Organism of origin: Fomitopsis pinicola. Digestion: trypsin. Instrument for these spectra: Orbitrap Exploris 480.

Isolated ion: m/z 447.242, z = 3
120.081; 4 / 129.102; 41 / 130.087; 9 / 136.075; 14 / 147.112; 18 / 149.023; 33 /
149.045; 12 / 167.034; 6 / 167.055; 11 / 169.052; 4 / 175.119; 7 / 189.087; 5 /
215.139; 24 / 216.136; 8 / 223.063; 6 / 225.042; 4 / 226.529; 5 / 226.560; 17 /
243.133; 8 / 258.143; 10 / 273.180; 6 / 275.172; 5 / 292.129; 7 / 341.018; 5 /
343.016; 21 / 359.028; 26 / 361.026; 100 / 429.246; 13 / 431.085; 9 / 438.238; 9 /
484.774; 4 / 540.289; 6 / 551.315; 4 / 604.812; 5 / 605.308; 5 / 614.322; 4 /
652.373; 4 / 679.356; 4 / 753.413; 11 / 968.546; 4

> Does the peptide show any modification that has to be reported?
No modifications to list.

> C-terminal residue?
Lysine [K].

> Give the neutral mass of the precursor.
That works out to 1338.704 Da: (m/z − 1.00728) × 3.

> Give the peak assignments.
y1 +K at 147.112, y2 +Q at 275.172, y3 +Y at 438.238, y4 +I at 551.315, y5 +T at 652.373, y6 +T at 753.413, y8 +SK at 968.546, y8²⁺ at 484.774, b2 +LE at 243.133, y1-H2O at 129.102, y1-NH3 at 130.087, y2-NH3 at 258.143, y9-H2O²⁺ at 540.289, y10-H2O²⁺ at 604.812, y10-NH3²⁺ at 605.308, a2 at 215.139, Imm-Y at 136.075

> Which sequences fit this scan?
LEESKTTIYQK
Chance of being right: 0.99

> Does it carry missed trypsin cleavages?
n = 1; after K5.

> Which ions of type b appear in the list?
b2.

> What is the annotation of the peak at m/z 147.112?
For m/z 147.112, the assignment is y1: the last residue (K), charge 1+.